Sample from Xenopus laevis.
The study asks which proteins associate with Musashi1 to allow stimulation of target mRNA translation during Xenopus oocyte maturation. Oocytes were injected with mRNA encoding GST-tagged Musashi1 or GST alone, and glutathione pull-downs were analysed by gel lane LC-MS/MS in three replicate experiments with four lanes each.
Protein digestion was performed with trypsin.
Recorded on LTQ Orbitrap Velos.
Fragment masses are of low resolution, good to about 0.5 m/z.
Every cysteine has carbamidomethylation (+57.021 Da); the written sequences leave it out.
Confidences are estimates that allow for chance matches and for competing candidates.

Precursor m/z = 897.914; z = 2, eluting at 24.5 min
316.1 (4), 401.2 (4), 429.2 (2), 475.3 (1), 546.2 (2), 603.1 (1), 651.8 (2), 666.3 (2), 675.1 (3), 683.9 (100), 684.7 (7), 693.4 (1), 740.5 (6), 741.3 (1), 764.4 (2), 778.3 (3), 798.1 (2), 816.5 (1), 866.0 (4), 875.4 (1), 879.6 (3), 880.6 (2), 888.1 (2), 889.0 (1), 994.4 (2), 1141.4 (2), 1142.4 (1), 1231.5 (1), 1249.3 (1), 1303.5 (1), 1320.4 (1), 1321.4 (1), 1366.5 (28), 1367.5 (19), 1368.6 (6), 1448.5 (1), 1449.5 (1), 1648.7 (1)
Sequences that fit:
1) AEDIPQM(+15.99)DDAFAQTVK	0.99
Modifications: oxidation on M7
Calculated monoisotopic mass: 1793.8142 Da
Backbone bonds with an ion: 9 of 15
Observed mass: 1793.813 Da
Assignments:
316.1 4 b3
401.2 4 a4
429.2 2 b4
475.3 1 y4
546.2 2 y5
603.1 1 unknown
651.8 2 unknown
666.3 2 unknown
675.1 3 unknown
683.9 100 y12^2
684.7 7 unknown
693.4 1 unknown
740.5 6 y13^2
741.3 1 unknown
764.4 2 y7
778.3 3 unknown
798.1 2 unknown
816.5 1 unknown
866.0 4 unknown
875.4 1 unknown
879.6 3 y8
880.6 2 unknown
888.1 2 unknown
889.0 1 unknown
994.4 2 unknown
1141.4 2 y10
1142.4 1 y10 iso1
1231.5 1 unknown
1249.3 1 unknown
1303.5 1 unknown
1320.4 1 unknown
1321.4 1 unknown
1366.5 28 y12
1367.5 19 y12 iso1
1368.6 6 unknown
1448.5 1 b13
1449.5 1 b13 iso1
1648.7 1 b15